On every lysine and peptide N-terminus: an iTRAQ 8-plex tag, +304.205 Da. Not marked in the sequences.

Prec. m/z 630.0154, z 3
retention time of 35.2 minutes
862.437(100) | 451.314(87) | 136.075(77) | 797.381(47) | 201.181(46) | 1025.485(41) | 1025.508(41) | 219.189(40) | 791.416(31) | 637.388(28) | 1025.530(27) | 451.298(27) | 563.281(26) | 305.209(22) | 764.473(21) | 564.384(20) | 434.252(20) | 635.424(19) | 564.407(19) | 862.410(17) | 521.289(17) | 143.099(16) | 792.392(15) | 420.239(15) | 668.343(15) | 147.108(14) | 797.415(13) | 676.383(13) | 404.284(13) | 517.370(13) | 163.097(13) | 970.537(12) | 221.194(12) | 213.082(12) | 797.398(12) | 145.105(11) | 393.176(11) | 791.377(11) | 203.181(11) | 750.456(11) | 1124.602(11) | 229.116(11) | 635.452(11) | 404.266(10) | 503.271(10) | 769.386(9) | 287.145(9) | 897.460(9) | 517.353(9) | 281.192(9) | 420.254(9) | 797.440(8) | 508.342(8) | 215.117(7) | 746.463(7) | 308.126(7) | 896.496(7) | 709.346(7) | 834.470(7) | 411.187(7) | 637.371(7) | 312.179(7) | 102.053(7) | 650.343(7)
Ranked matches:
1) EEIDAYVEALK (prob. 90%)
Modified residues: only the fixed ones | Formula: C71[13C]14H138N18[15N]2O27 | Intensity explained: 36% | Bond coverage: 9 of 10 | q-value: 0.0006 | Taxon: Thermococcus eurythermalis | Precursor neutral mass: 1887.024 Da | Residues the ladder does not order: E2-I3
Labelled peaks: Imm-E 102.053 | Imm-Y 136.075 | b1 434.252 | y1 451.314 | y2 564.407 | y3 635.452 | b3 676.383 | y4-H2O 746.463 | y4 764.473 | b4 791.416 | b5 862.437 | b6 1025.508

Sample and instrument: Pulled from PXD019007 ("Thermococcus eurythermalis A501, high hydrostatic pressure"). organism=Thermococcus eurythermalis. Sample details: strain: A501; material: cells; medium: Thermococcales rich medium; genome: CP008887-CP008888. Protease for the digest: trypsin. Recorded on TripleTOF 5600.